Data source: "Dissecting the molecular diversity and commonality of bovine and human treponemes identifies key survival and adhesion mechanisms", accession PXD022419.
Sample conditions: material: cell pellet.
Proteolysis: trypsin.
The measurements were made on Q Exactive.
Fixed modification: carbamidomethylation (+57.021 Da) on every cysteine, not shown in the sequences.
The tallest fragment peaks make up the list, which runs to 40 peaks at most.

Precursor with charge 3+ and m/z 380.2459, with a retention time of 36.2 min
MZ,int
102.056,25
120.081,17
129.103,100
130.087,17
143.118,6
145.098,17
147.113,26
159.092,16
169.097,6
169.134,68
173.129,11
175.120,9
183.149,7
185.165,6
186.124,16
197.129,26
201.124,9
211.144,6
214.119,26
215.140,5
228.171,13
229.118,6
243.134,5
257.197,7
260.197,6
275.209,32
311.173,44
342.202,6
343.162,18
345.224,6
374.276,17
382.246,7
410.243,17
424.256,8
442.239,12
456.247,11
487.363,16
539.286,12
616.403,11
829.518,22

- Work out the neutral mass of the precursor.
  Taking the proton mass 1.00728 off the m/z and then multiplying by 3 gives 1137.716 Da.

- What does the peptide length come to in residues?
  Length: 10 residues.

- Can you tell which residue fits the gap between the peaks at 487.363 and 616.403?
  The residue matching the gap of 129.040 is glutamate (E), residue mass 129.043.

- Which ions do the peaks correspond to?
  102.056 (imm. E); 129.103 (y1-H2O); 130.087 (y1-NH3); 147.113 (y1); 183.149 (a2); 211.144 (b2); 257.197 (y2-H2O); 275.209 (y2); 311.173 (internal-PVN); 342.202 (internal-VEL); 343.162 (internal-NVE); 374.276 (y3); 410.243 (internal-PVNV); 424.256 (b4); 456.247 (internal-NVEL); 487.363 (y4); 539.286 (internal-PVNVE); 616.403 (y5); 829.518 (y7)

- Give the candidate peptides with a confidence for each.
  IPVNVELVKK
Match confidence: 0.99

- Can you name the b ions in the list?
  b2 and b4.

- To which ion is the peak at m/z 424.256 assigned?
  The ion at m/z 424.256 is b4, corresponding to the first 4 residues (IPVN), charge 1+.

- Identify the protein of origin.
  D-ribose ABC transporter substrate-binding protein (FUT82_10675, A0AAE6M819, Treponema phagedenis), residues 287 to 296; the same sequence is also encoded elsewhere (other genes: 1).

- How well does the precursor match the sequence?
  A theoretical m/z of 380.2447 puts the error at +3.3 ppm.